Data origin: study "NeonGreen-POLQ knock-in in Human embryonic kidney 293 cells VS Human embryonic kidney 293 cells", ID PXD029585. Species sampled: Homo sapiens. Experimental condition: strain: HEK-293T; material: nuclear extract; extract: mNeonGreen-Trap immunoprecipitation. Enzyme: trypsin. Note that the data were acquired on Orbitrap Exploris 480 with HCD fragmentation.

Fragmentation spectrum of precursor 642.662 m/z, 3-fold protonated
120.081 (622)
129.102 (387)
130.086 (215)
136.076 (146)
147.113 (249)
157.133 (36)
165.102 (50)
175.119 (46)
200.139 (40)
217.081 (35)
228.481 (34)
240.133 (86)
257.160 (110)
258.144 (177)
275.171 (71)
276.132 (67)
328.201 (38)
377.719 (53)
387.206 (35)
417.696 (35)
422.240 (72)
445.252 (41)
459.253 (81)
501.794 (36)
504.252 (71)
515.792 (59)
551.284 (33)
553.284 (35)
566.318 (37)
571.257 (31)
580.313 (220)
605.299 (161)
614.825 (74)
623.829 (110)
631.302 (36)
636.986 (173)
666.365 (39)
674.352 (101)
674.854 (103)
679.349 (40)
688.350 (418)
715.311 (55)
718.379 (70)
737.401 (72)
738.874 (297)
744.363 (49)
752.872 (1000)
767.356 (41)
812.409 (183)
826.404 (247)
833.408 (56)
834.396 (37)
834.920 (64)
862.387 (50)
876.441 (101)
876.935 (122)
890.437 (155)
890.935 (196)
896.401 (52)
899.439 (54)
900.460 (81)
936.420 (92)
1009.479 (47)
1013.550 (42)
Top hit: RREQLAYLESEEFQK (confidence 0.99)
Elemental formula: C84H132N24O28 | Calculated monoisotopic mass: 1924.9643 Da | Share of listed intensity explained: 71% | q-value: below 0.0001 | Stretches of unproven order: R1-A6
Peak annotations:
* 120.08 = immonium F
* 129.10 = y1-H2O+
* 130.09 = y1-NH3+
* 136.08 = immonium Y
* 147.11 = y1+
* 217.08 = internal-ES
* 257.16 = y2-H2O+
* 258.14 = y2-NH3+
* 275.17 = y2+
* 276.13 = internal-FQ
* 377.72 = b6++
* 422.24 = y3+
* 459.25 = b7++
* 515.79 = b8++
* 551.28 = y4+
* 553.28 = b4-NH3+
* 580.31 = b9++
* 614.83 = b10-H2O++
* 623.83 = b10++
* 636.99 = precursor-NH3+++
* 666.37 = b5-NH3+
* 679.35 = b11-H2O++
* 688.35 = b11++
* 737.40 = b6-NH3+
* 744.36 = b12-NH3++
* 752.87 = b12++
* 767.36 = y6+
* 826.40 = b13++
* 890.44 = b14++
* 890.94 = b14++ 13C
* 896.40 = y7+
* 900.46 = b7-NH3+
* 1009.48 = y8+
* 1013.55 = b8-NH3+
Likely also present: FSHQASGFQCDLTTNNR (3+), giving y1+ 175.12, y4+ 504.25, b5+ 571.26, y5+ 605.30, b7+ 715.31, y6+ 718.38, y7+ 833.41, b8+ 862.39, y8+ 936.42